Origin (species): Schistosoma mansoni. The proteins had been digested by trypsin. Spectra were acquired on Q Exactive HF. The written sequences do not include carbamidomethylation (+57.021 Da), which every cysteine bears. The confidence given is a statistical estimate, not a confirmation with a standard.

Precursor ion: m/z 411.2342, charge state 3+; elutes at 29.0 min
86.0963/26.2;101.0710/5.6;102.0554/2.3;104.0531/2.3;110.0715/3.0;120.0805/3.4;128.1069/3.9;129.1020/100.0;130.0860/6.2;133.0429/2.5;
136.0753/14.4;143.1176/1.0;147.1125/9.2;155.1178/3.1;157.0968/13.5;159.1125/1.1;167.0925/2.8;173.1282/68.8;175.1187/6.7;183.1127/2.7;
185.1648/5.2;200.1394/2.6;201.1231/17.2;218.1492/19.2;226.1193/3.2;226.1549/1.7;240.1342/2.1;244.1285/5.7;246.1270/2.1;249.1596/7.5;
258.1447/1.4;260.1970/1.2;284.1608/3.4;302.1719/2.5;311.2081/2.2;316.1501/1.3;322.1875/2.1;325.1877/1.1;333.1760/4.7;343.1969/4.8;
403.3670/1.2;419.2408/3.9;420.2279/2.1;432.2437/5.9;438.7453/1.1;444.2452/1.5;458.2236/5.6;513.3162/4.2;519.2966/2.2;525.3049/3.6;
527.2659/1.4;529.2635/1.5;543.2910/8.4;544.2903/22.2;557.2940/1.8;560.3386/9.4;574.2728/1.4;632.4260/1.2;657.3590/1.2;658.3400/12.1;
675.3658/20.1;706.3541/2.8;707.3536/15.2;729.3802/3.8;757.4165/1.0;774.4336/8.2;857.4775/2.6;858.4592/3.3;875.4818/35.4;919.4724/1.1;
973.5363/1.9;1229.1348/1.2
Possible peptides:
#1 GVTVTVDKVDAK	99%
PTMs: none
Calculated mass: 1230.6820 Da
Matched intensity: 56%
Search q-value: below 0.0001
Neutral mass: 1230.681 Da
Residues whose order the peaks leave open: G1-V2
Fragment matches: 147.11: y1, 218.15: y2, 333.18: y3, 167.09: y3++, 432.24: y4, 560.34: y5, 675.37: y6, 774.43: y7, 875.48: y8, 157.10: b2, 258.14: b3, 543.29: b11++, 130.09: y1-NH3, 200.14: y2-H2O, 201.12: y2-NH3, 316.15: y3-NH3, 657.36: y6-H2O, 658.34: y6-NH3, 857.48: y8-H2O, 858.46: y8-NH3, 240.13: b3-H2O, 129.10: a2, 244.13: int DK, 284.16: int TVT-H2O, 302.17: int TVT, 343.20: int VDK, 444.25: int TVDK, 458.22: int DKVD